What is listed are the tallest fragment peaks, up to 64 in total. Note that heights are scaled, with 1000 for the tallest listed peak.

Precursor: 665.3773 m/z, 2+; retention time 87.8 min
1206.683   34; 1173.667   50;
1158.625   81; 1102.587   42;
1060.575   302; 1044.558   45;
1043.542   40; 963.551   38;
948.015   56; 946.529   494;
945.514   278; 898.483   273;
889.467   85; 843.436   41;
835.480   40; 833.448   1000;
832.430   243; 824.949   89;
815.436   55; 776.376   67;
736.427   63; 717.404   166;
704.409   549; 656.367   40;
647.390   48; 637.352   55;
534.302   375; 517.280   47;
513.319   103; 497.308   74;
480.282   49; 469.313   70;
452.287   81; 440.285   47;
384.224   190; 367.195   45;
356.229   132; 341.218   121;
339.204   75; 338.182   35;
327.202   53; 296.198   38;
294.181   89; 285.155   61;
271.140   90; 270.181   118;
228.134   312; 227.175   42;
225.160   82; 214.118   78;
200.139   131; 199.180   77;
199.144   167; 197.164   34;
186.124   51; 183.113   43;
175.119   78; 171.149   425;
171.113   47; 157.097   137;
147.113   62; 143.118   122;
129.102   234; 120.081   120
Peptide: GVLNIEGLPVYR
Match confidence: confident, 99%
PTMs: none; Intensity explained: 52%; Backbone bonds with an ion: 9 of 11; Precursor neutral mass: 1328.740 Da
What each peak is: y1 175.119 | y2 338.182 | y4 534.302 | y5 647.390 | y6 704.409 | y7 833.448 | y8 946.529 | y9 1060.575 | y10 1173.667 | b2 157.097 | b3 270.181 | b4 384.224 | b5 497.308 | y4-NH3 517.280 | y7-H2O 815.436 | y9-NH3 1043.542 | b4-NH3 367.195 | b5-NH3 480.282 | a2 129.102 | a4 356.229 | a5 469.313 | parent-H2O^2 656.367 | int VLN 327.202 | int LNI 341.218 | int VLNI 440.285
Probably mixed in: GIGGVIDGFPAGIR/2 at m/z 664.87, with b2 171.113 | b3 228.134 | b4 285.155 | y7 717.404 | y8 832.430 | y9 945.514 | y12 1158.625

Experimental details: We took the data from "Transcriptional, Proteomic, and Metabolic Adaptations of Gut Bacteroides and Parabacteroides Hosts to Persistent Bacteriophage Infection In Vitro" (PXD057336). Protein cleavage by trypsin. The mass spectrometer used was Orbitrap Exploris 480, with HCD as the fragmentation method.